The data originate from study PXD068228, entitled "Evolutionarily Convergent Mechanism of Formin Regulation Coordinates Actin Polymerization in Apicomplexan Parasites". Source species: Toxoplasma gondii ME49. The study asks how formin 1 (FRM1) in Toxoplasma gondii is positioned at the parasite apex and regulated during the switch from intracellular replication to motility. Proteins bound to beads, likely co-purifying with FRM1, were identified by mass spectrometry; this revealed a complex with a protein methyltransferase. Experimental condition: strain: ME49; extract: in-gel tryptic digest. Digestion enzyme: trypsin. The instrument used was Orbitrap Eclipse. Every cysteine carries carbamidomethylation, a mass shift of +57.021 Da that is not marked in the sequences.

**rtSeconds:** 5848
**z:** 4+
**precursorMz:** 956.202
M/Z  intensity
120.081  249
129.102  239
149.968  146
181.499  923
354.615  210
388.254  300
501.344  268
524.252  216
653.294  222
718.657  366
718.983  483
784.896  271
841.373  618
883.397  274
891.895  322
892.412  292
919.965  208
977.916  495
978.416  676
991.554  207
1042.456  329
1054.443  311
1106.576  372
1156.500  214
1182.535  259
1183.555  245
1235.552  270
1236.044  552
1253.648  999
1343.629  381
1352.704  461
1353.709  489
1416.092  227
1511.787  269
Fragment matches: 1253.648 y10, 978.416 b19²⁺ M+1, 841.373 b16²⁺, 1236.044 b25²⁺ M+1, 977.916 b19²⁺, 1353.709 y11 M+1, 1352.704 y11, 1106.576 y9, 718.657 b21³⁺, 891.895 b17²⁺, 1054.443 b10, 388.254 y3, 1235.552 b25²⁺, 501.344 y4, 1182.535 b11, 120.081 imm(F), 129.102 y1-H2O, 1416.092 b28²⁺, 653.294 b6, 524.252 b5, 1156.500 b23²⁺, 991.554 y8
Best hit: HSEAVEGNETKPTDGETGDQASASAVFDDFDLLLQK, probability 90%
Modified residues: none; Matched intensity: 67%; Source protein: Uncharacterized protein (TGME49_207370, S8GKV7); Taxon: Toxoplasma gondii; Precursor neutral mass: 3820.779 Da; Order taken from the database: H1-V5, G7-T10, P12-E16, G18-D19, Q20-A21, S22-A23, S24-A25, D29-L32, L34-K36